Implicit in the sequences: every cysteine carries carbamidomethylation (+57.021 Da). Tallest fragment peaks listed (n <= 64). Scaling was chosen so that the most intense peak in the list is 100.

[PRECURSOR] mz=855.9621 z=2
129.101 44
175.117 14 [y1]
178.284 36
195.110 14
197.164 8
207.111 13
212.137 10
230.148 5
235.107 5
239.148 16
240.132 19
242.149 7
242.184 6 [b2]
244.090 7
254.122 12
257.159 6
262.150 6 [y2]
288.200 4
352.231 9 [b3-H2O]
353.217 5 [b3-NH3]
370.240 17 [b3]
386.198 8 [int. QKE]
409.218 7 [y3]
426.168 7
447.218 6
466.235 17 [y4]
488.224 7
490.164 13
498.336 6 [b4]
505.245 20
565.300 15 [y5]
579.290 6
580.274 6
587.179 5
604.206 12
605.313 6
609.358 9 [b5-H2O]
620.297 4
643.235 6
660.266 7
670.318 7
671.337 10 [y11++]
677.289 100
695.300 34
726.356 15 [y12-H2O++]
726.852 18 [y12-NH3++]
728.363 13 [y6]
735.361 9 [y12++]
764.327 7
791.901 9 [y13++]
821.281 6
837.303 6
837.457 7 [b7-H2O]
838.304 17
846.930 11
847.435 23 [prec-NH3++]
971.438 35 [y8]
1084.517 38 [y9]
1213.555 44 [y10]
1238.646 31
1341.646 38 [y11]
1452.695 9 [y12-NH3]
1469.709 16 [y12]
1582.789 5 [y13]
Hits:
#1 KIQKEIDQYVGFSR, probability 0.99
Chemical formula: C77H123N21O23; Explained intensity: 43%; Bonds covered: 12 of 13; Organism: Mus musculus; Measured neutral mass: 1709.910 Da

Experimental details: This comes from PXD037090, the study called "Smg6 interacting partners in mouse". organism=Mus musculus. Conditions of this sample: material: chromatoid body from testis; genotype: Smg6 germ-cell conditional knockout (Ngn3-Cre); extract: DDX4 immunoprecipitation (chromatoid body isolation). Digestion: trypsin. The spectra come from LTQ Orbitrap Elite, and fragmentation was by HCD.